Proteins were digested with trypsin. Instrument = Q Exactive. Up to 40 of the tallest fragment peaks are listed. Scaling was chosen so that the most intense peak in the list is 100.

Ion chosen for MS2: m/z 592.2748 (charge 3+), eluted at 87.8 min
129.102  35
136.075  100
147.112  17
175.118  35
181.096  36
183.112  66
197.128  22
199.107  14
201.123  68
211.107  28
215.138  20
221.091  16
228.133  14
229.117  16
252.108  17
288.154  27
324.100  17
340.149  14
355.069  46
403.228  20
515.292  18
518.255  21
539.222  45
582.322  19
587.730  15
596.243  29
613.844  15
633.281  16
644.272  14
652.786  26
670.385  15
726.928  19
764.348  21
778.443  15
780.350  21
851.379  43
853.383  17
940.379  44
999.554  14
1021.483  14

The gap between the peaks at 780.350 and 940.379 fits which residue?
The difference is 160.029, which corresponds to cysteine (C) with carbamidomethylation, residue mass 160.031.

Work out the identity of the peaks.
{"175.12": "y1 +R", "403.23": "y3 +VE", "518.26": "y4 +D", "633.28": "y5 +D", "780.35": "y6 +F", "940.38": "y7 +C[Carbamidomethyl]", "539.22": "y8 2+ +H", "596.24": "y9 2+ +N", "652.79": "y10 2+ +L", "229.12": "b2 +EV", "587.73": "y9-NH3 2+", "644.27": "y10-NH3 2+", "211.11": "b2-H2O", "340.15": "b3-H2O", "201.12": "a2"}

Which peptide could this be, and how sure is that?
EVEILNHC[Carbamidomethyl]FDDVER, very strong

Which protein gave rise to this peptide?
EPS8 signaling adaptor L1a (eps8l1a, A0A671W900), residues 57 to 70.

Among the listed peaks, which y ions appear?
y1, y3, y4, y5, y6, y7, y8, y9 and y10.

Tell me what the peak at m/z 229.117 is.
The peak at m/z 229.117 belongs to b2, i.e. the first 2 residues (EV), charge 1+.